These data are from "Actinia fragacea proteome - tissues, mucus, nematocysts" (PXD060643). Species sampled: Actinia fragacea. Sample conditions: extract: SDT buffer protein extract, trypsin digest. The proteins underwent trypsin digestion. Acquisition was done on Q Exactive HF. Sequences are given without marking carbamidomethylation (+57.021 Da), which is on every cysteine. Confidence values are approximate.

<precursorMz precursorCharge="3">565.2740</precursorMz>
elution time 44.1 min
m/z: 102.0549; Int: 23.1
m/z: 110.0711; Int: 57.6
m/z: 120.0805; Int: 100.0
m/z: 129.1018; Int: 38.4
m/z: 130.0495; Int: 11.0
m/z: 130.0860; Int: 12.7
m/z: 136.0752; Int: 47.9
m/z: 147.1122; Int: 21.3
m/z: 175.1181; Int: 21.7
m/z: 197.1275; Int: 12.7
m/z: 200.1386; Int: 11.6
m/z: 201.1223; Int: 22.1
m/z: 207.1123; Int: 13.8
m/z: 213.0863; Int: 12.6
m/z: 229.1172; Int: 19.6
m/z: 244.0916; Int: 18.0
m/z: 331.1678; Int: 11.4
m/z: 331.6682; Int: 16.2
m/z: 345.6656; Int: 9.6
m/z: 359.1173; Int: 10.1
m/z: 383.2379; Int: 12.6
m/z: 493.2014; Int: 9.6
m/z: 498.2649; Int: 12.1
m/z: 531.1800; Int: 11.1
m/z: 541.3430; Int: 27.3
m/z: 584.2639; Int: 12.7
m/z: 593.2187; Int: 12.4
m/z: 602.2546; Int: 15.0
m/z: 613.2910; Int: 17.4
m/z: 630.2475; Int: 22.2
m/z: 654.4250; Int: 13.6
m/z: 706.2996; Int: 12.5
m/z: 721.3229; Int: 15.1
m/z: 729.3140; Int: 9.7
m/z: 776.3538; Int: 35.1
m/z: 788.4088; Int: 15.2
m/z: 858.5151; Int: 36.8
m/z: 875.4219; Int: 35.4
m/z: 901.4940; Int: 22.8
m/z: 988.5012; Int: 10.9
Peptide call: FSDDQLIVYDDHVK, 99%
Mods: none
Chemical formula: C76H112N18O26
Calculated monoisotopic mass: 1692.7995 Da
Intensity explained: 56%
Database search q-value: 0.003
Peptide ends: one end was not made by the enzyme
Marked peaks: 120.08 = Imm-F | 110.07 = Imm-H | 136.08 = Imm-Y | 129.10 = y1-H2O | 875.42 = y7 | 776.35 = y6 | 147.11 = y1 | 244.09 = internal DQ | 613.29 = y5 | 207.11 = a2 | 130.09 = y1-NH3 | 383.24 = y3 | 706.30 = b6 | 593.22 = b5 | 498.26 = y4 | 531.18 = internal YDDH | 988.50 = y8 | 359.12 = internal DDQ